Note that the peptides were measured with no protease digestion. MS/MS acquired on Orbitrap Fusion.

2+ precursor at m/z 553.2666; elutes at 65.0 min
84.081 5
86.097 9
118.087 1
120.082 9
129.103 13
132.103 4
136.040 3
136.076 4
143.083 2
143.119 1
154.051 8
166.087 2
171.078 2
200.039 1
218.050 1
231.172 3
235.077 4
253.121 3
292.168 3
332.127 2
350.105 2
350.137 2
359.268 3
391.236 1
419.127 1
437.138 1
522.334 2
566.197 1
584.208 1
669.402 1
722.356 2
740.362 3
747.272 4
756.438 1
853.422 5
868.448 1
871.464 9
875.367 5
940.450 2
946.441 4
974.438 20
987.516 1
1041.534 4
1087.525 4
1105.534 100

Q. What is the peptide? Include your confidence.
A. SM(+15.99)DSFYKVL
Confidence: 99%

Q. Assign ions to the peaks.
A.
- y1, 132.103
- y2, 231.172
- y3, 359.268
- y4, 522.334
- y5, 669.402
- y6, 756.438
- y7, 871.464
- b2, 235.077
- b3, 350.105
- b4, 437.138
- b5, 584.208
- b6, 747.272
- b7, 875.367
- b8, 974.438
- b2-CH4SO, 171.078
- b4-H2O, 419.127
- b5-H2O, 566.197
- a8, 946.441
- p, 1105.534
- DSF-H2O internal, 332.127
- DSF internal, 350.137
- YKV internal, 391.236
- immonium K-NH3, 84.081
- immonium L/I, 86.097
- immonium F, 120.082
- immonium Y, 136.076

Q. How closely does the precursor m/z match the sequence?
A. Theoretical m/z = 553.2654, thus error = +2.3 ppm.

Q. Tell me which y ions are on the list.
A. y1, y2, y3, y4, y5, y6 and y7.

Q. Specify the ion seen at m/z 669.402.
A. m/z 669.402, ion y5, the last 5 residues (FYKVL), charge 1+.